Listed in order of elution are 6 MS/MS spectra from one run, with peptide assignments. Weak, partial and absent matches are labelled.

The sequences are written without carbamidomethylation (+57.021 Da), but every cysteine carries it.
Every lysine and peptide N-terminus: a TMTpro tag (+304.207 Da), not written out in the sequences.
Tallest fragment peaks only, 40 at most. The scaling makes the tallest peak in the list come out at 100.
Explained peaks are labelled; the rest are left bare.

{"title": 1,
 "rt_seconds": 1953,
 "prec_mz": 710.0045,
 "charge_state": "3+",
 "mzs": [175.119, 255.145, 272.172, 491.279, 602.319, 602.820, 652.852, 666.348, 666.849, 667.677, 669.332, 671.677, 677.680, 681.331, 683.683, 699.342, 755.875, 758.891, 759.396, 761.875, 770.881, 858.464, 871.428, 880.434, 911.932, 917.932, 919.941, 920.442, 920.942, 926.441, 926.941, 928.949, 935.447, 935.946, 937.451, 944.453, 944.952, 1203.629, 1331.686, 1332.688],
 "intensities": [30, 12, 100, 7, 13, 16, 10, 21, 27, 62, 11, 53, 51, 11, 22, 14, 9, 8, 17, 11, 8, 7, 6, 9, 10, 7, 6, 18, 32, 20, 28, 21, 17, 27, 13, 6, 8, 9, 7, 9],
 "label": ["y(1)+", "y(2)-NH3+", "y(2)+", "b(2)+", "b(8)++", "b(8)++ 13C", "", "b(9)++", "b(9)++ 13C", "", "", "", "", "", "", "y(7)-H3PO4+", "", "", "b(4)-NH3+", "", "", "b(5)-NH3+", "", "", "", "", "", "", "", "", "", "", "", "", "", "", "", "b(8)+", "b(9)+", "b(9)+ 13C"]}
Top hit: ADREVQAEQPSSSS[Phospho]PR
Posterior probability: 70%
Lower-ranked matches: ADREVQAEQPS[Phospho]SSSPR (5%); ADREVQAEQPSS[Phospho]SSPR (5%); ADREVQAEQPSSS[Phospho]SPR (5%)

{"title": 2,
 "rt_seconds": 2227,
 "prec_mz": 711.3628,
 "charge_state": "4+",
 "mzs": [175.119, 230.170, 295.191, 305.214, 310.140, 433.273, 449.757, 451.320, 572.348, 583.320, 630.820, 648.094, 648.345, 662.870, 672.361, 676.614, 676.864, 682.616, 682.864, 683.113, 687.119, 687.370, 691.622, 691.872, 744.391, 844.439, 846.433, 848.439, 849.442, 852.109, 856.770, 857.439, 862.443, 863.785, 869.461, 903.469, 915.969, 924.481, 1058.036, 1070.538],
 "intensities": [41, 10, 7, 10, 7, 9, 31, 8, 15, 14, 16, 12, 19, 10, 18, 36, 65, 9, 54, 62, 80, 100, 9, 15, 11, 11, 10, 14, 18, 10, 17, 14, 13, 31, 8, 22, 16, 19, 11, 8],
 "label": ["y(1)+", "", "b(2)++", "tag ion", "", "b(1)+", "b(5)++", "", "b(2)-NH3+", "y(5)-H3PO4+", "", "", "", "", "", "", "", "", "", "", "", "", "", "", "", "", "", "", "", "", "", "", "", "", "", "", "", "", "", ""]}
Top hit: QRPPDASPSPGSARPAREPS[Phospho]LER
Posterior probability: 50%
Lower-ranked matches: QRPPDAS[Phospho]PSPGSARPAREPSLER (15%); QRPPDASPS[Phospho]PGSARPAREPSLER (15%); QRPPDASPSPGS[Phospho]ARPAREPSLER (5%)

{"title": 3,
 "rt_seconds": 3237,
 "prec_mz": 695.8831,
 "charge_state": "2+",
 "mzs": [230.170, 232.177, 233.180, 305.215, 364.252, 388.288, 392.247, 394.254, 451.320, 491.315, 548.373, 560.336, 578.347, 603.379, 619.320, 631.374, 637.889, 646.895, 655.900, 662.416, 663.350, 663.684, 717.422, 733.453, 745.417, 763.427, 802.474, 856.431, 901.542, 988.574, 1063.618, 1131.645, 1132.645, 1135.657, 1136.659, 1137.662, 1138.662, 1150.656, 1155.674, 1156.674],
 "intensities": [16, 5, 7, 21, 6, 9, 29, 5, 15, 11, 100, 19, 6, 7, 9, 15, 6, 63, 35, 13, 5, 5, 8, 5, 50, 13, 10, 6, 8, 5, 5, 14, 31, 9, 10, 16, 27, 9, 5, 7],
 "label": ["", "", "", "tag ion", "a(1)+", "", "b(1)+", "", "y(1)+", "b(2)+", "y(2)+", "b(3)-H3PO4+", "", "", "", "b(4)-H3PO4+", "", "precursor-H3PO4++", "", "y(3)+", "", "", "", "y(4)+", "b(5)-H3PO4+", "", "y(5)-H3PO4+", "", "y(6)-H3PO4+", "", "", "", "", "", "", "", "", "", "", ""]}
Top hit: SVS[Phospho]ANPK
Posterior probability: 99%
Bonds covered: 6 of 6; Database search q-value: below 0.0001

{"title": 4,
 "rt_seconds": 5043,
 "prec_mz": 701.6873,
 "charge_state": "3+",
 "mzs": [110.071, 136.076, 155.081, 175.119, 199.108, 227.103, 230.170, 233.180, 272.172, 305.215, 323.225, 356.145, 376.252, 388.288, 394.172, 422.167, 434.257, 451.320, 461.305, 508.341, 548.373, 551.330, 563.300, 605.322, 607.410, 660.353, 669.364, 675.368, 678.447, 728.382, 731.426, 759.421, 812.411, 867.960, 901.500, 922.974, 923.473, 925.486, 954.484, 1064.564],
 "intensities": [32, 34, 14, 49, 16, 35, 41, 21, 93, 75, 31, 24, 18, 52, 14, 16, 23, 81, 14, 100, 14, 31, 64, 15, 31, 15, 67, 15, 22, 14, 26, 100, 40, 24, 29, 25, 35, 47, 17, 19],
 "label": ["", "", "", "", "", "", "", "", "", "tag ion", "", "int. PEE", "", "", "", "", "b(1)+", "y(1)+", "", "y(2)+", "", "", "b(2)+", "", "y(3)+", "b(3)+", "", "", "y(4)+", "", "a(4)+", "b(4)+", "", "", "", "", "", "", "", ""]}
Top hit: EEPVSS[Phospho]GPEEAVGK
Posterior probability: 55%
Lower-ranked matches: EEPVS[Phospho]SGPEEAVGK (45%)

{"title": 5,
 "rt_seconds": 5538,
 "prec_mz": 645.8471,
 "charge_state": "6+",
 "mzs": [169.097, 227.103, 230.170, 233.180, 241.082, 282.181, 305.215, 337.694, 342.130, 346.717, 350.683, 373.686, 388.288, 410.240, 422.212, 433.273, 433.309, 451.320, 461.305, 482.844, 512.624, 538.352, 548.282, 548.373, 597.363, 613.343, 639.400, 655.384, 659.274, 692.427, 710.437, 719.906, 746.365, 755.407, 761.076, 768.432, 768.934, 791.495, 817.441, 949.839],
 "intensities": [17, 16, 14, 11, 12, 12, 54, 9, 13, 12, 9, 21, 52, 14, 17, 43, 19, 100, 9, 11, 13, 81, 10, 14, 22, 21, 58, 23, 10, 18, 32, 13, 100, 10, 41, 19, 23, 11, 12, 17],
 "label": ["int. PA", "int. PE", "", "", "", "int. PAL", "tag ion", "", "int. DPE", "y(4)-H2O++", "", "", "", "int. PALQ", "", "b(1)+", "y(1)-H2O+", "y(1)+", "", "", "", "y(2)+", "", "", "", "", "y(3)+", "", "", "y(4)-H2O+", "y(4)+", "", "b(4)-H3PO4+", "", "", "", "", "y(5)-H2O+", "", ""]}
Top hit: QES[Phospho]DPEDDDVKKPALQSSVVATSK
Posterior probability: 90%
Bonds covered: 5 of 23; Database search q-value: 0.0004

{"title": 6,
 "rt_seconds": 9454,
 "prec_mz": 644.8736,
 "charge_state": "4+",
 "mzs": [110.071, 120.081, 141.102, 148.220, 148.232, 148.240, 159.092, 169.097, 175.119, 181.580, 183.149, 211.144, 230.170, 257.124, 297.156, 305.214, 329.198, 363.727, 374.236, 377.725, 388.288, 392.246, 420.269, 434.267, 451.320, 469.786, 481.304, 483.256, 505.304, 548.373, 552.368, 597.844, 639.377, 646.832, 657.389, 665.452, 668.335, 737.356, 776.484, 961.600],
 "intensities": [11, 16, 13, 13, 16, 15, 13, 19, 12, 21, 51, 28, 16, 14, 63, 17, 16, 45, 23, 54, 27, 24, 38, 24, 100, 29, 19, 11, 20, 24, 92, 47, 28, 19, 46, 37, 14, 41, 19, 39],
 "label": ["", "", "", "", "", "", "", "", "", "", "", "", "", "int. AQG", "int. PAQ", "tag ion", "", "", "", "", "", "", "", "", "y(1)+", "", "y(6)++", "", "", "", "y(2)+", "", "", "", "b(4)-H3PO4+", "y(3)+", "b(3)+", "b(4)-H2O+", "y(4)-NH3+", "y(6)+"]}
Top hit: S[Phospho]PVSPLAAQGIPLPAQLTK
Posterior probability: 85%
Lower-ranked matches: SPVS[Phospho]PLAAQGIPLPAQLTK (5%)
Bonds covered: 5 of 18

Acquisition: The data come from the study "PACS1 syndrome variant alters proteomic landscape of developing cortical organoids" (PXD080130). Organism(s): Homo sapiens. Organoids were sonicated and digested with trypsin on S-Traps, then labelled in five TMTpro 16-plexes with a pooled reference channel. Peptides were split for high-pH reverse-phase fractionation (8 fractions) and Fe-NTA phosphopeptide enrichment (5 fractions), then analysed on an Orbitrap Fusion Lumos. The sample: material: cortical organoids. Protease for the digest: trypsin. Fragmentation was carried out by HCD, with Orbitrap Fusion Lumos as the instrument.